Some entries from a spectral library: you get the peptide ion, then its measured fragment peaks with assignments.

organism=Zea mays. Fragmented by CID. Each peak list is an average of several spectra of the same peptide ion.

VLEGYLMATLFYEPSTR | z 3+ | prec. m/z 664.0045
(752.346, 100) = y6
(899.413, 79) = y7
(460.244, 60) = y4
(589.287, 45) = y5
(960.478, 24) = b9-H2O
(806.398, 23) = b7
(534.283, 20) = a5
(1113.546, 15) = y9
(675.365, 14) = b6
(562.279, 14) = b5
(1012.494, 14) = y8
(877.432, 9) = b8
Confidence: 99%

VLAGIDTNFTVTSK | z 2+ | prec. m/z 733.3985
(1012.480, 100) = y9
(1253.621, 57) = y12
(1182.585, 40) = y11
(897.456, 39) = y8
(796.412, 27) = y7
(735.365, 27)
(341.213, 24) = b4
(335.187, 21) = y3
(627.312, 20) = y12++
(682.365, 18) = y6
(213.156, 18) = b2
(684.358, 18) = y13++ isotope
(535.300, 16) = y5
(426.300, 16) = a5
(683.854, 15) = y13++
(1125.566, 15) = y10
(724.881, 14) = precursor-NH3++
(454.294, 14) = b5
(724.383, 13) = precursor-H2O++
(678.328, 13)
(434.252, 13) = y4
(1201.526, 12)
(795.385, 8)
(618.305, 8) = y12-H2O++
(901.436, 7)
Confidence: 99%

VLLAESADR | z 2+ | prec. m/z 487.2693
(761.367, 100) = y7
(648.285, 82) = y6
(577.249, 31) = y5
(874.449, 21) = y8
(448.208, 18) = y4
(598.297, 12)
(775.382, 6)
(711.378, 6)
(710.326, 5)
(676.318, 4)
(559.236, 4) = y5-H2O
(744.345, 4) = y7-NH3
(511.266, 3)
(213.156, 3) = b2
(743.359, 3) = y7-H2O
(431.182, 3) = y4-NH3
(712.298, 3)
(631.265, 3) = y6-NH3
(630.276, 2) = y6-H2O
(806.361, 2)
(877.399, 2)
(326.238, 2) = b3
(361.176, 2) = y3
(561.291, 2)
(560.231, 2) = y5-H2O isotope
(451.138, 2)
(613.255, 2)
(185.163, 2) = a2
(374.206, 2)
(344.153, 2) = y3-NH3
(273.115, 2) = y2-NH3
(290.144, 2) = y2
(670.311, 2)
(237.119, 1)
(612.262, 1)
(263.094, 1)
(372.182, 1) = y7-H2O++
(235.106, 1)
(581.272, 1)
(548.275, 1)
(304.152, 1)
(201.081, 1) = internal AE
Confidence: 99%

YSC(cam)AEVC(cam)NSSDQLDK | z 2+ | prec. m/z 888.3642
(900.498, 100)
(1067.429, 90) = y9 isotope
(1066.431, 81) = y9
(906.394, 64) = y8
(611.212, 61) = b5
(880.344, 59)
(764.308, 54)
(705.331, 51) = y6
(710.274, 39) = b6
(763.306, 37) = y13++
(1294.528, 36) = y11
(792.364, 28) = y7
(448.141, 27) = internal SC(cam)AE
(1165.502, 27) = y10
(618.302, 26) = y5
(393.116, 24) = b3-H2O
(870.305, 24) = b7
(612.204, 21)
(890.933, 20)
(684.115, 20)
(807.325, 17)
(1166.489, 14) = y10 isotope
(1366.564, 13)
(746.331, 12)
(780.292, 11)
(503.272, 11) = y4
(1071.373, 10) = b9
(922.493, 10)
(1365.602, 6)
Confidence: 99%

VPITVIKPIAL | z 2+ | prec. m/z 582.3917
(854.559, 100) = y8
(572.815, 97)
(532.847, 76) = y10++
(916.519, 71)
(737.414, 68)
(819.470, 58)
(458.765, 46)
(937.529, 36)
(654.443, 35) = y6
(541.360, 35) = y5
(736.410, 34)
(915.514, 30)
(753.511, 30) = y7
(413.269, 30) = y4
(637.328, 28)
(381.206, 27)
(718.428, 26)
(543.250, 26)
(968.650, 26) = y9 isotope
(967.640, 23) = y9
(211.137, 22)
(951.473, 22)
(623.327, 22)
(508.298, 21)
(310.171, 21)
(219.140, 20)
(656.329, 19)
(393.239, 18) = b4-H2O
(524.338, 18) = y5-NH3
(640.317, 17)
(835.483, 17)
(619.359, 16)
(750.410, 15)
(411.254, 15) = b4
(998.512, 15)
(723.474, 15)
(395.223, 14)
(717.419, 13)
(453.809, 13)
(818.460, 13)
(294.173, 13) = internal PIT-H2O
(516.827, 12)
(425.193, 12)
(430.234, 12)
(458.258, 12)
(623.406, 12) = b6
(409.203, 12)
(639.313, 11)
(961.630, 11) = b9
(311.144, 11)
(526.223, 11)
(638.312, 11)
(748.430, 11)
(838.388, 11)
(636.333, 11)
(391.191, 10)
(1064.693, 10) = y10
(312.182, 10) = internal PIT
(628.332, 9)
(508.331, 9)
(608.265, 9)
(652.418, 9)
(523.291, 9)
(523.839, 9) = y10-H2O++
Confidence: 99%